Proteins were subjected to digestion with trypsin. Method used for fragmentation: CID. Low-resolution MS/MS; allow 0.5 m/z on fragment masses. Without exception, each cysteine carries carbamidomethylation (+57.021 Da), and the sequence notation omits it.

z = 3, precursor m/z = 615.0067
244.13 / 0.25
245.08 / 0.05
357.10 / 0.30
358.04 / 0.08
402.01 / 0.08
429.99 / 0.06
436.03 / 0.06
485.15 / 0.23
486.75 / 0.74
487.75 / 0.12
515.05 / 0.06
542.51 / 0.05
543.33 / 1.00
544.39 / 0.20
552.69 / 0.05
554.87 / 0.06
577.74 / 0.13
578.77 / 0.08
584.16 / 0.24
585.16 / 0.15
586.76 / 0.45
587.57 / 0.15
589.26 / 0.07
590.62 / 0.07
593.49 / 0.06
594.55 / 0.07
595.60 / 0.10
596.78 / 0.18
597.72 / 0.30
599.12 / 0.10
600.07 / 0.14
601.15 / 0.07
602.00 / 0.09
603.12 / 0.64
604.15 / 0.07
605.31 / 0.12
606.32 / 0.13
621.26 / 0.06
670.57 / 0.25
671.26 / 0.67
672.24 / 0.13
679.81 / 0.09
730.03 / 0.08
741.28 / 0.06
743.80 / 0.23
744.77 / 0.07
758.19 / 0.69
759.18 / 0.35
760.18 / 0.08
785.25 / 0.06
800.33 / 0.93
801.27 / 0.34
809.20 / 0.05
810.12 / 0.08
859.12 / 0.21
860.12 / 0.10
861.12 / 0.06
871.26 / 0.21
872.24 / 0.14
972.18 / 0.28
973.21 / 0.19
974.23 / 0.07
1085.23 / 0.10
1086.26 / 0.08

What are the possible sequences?
LCSQLQELISSVQLPK (0.99)

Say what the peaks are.
543.33 [b9++], 800.33 [b14++], 486.75 [b8++], 758.19 [y7], 671.26 [y6], 586.76 [b10++], 759.18 [y7 isotope], 357.10 [y3], 972.18 [b8], 244.13 [y2], 584.16 [y5], 485.15 [y4], 743.80 [b13++], 871.26 [y8], 859.12 [b7], 973.21 [b8 isotope], 872.24 [y8 isotope], 672.24 [y6 isotope], 577.74 [b10-H2O++], 1085.23 [b9], 860.12 [b7 isotope], 679.81 [b12++], 602.00 [b5], 1086.26 [b9 isotope], 730.03 [b6], 358.04 [y3 isotope], 436.03 [y8++], 741.28 [y7-NH3], 785.25 [y14++]

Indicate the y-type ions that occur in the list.
y2, y3, y4, y5, y6, y7, y8 and y14.

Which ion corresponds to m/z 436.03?
m/z 436.03 is labelled y8++, which refers to the last 8 residues (ISSVQLPK), charge 2+.